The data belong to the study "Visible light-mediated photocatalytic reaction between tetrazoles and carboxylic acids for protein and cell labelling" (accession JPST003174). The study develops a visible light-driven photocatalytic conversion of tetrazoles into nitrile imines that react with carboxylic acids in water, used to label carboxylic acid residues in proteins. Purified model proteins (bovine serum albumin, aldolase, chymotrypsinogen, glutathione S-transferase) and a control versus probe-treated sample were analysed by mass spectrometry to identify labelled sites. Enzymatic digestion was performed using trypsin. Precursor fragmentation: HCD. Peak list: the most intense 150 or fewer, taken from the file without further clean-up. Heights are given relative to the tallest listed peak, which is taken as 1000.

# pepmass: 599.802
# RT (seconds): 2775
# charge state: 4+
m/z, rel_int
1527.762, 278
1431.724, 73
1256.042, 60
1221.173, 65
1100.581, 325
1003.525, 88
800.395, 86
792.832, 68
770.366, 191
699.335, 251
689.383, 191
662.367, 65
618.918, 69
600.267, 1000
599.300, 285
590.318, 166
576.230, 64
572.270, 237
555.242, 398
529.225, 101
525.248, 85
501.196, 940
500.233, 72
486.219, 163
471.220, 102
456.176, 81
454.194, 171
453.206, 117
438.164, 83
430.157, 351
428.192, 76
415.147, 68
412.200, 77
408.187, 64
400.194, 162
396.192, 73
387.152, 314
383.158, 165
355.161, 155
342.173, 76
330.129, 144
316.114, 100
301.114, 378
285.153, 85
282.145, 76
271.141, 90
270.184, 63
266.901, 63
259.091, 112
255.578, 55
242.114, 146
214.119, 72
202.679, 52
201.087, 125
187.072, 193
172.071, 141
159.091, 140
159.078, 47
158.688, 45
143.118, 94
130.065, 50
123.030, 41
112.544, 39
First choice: [Carbamidomethyl]-IVNGEEAVPGSWPWQVSLQDK - less likely
Annotation: 143.118 (a1), 159.091 (immonium W), 242.114 (internal PGS), 270.184 (b2), 271.141 (internal VNG), 301.114 (internal NGE), 316.114 (internal GEE), 330.129 (internal EEA), 387.152 (internal GEEA), 412.200 (internal PWQ), 428.192 (internal PGSW), 430.157 (internal NGEE), 525.248 (internal PGSWP), 590.318 (y5), 689.383 (y6), 699.335 (b6), 770.366 (b7), 1003.525 (y8), 1100.581 (y9), 1527.762 (y13)